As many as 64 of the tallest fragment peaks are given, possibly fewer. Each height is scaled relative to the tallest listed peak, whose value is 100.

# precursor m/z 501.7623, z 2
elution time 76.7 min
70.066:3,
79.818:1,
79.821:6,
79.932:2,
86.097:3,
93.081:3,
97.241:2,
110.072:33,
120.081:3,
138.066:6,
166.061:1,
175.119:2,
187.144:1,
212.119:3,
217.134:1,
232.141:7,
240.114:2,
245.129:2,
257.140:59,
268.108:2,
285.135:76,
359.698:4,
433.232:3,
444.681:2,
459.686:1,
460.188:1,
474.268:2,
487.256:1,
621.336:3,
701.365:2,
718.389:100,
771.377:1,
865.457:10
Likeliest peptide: HFPFLEGR [very strong, 99%]
Calculated monoisotopic mass: 1001.5083 Da | Error: +1.7 ppm | Explained intensity: 90% | Bond coverage: 6 of 7 | Source protein: Protein ROP (Rop, Q07327) | Taxon: Drosophila melanogaster | Order not shown by the fragments: L5-E6
Peak labels:
175.119 → y(1)
232.141 → y(2)
474.268 → y(4)
621.336 → y(5)
718.389 → y(6)
359.698 → y(6)^2
865.457 → y(7)
433.232 → y(7)^2
285.135 → b(2)
771.377 → b(6)
701.365 → y(6)-NH3
257.140 → a(2)
217.134 → FP-CO internal
245.129 → FP internal
487.256 → PFLE internal
70.066 → imm. P
86.097 → imm. L/I
110.072 → imm. H
120.081 → imm. F

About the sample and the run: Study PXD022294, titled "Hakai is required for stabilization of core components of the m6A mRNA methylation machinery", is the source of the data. The sample was obtained from Drosophila melanogaster. Sample details: strain: S2R+; material: cells; silac mix: Hakai knockdown (heavy) vs lacZ control knockdown (light), forward. Digestion: trypsin. Mass spectrometer: Q Exactive Plus. Fragmentation method: HCD.